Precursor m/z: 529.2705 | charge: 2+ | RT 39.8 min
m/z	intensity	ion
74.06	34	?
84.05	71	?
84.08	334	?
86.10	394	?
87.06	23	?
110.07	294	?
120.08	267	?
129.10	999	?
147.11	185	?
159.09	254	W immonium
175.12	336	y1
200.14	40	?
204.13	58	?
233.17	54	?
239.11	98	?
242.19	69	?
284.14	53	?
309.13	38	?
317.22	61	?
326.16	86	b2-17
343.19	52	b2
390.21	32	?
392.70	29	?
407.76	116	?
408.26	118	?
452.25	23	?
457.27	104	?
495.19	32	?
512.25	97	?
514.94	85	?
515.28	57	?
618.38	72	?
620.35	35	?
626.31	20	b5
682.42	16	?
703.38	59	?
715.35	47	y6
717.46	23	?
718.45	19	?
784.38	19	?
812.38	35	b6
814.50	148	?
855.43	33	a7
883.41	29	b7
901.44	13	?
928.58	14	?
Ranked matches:
#1 WRADPWAR | very likely, 95%
Mods: none | Elemental formula: C49H68N16O11 | Theoretical neutral mass: 1056.5253 Da | Error: +1.0 ppm | Share of listed intensity explained: 18% | Backbone bonds with an ion: 4 of 7 | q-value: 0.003 | Protein: Lysine-specific histone demethylase 1A (Kdm1a, Q6ZQ88) | Observed mass: 1056.526 Da | Residues the ladder does not order: W1-R2, A3-P5

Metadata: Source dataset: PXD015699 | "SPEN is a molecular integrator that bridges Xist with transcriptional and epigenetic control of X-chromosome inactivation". Material from Mus musculus was analysed. Sample conditions: material: nuclear extract; extract: GFP-trap immunoprecipitate. The digestion used trypsin. Fragment spectra were generated by HCD and measured on Q Exactive HF-X.